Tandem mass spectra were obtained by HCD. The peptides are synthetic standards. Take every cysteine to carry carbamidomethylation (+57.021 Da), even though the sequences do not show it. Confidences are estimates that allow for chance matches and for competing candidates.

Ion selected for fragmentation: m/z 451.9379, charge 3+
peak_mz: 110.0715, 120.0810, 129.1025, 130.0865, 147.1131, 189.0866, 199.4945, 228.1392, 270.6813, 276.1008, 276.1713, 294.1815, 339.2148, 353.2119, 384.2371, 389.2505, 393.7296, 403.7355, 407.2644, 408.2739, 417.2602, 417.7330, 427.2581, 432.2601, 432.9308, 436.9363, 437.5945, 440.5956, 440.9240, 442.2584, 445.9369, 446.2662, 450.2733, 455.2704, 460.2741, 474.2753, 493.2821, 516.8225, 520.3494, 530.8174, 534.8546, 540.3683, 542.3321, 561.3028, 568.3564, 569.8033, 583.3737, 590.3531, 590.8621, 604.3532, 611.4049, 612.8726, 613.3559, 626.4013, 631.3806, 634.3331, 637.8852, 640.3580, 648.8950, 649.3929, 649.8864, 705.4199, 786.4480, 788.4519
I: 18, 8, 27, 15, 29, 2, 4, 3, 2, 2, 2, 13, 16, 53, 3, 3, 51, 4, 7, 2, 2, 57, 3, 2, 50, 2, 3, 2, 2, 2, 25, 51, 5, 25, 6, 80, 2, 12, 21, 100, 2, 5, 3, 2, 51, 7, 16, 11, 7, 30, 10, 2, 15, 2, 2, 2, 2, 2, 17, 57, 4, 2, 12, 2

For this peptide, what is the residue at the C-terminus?
It is lysine (K).

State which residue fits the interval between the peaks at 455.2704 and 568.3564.
Gap 113.0860: leucine or isoleucine (L/I), residue mass 113.0841.

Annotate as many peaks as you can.
147.1131  y1
294.1815  y2
407.2644  y3
520.3494  y4
649.3929  y5
786.4480  y6
393.7296  y6++
450.2733  y7++
542.3321  y9++
384.2371  b3
455.2704  b4
228.1392  b4++
568.3564  b5
705.4199  b6
353.2119  b6++
417.7330  b7++
474.2753  b8++
530.8174  b9++
604.3532  b10++
129.1025  y1-H2O
130.0865  y1-NH3
631.3806  y5-H2O
276.1713  b5-NH3++
445.9369  prec-H2O+++
446.2662  prec-NH3+++
110.0715  imm. H
120.0810  imm. F

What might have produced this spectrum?
NRIAIHELLFK (99%)

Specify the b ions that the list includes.
b3, b4, b5, b6, b7, b8, b9 and b10.

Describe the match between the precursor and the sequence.
The theoretical value, m/z 451.9382, yields a relative error of -0.7 ppm.

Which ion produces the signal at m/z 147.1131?
The ion at m/z 147.1131 is y1, corresponding to the last residue (K), charge 1+.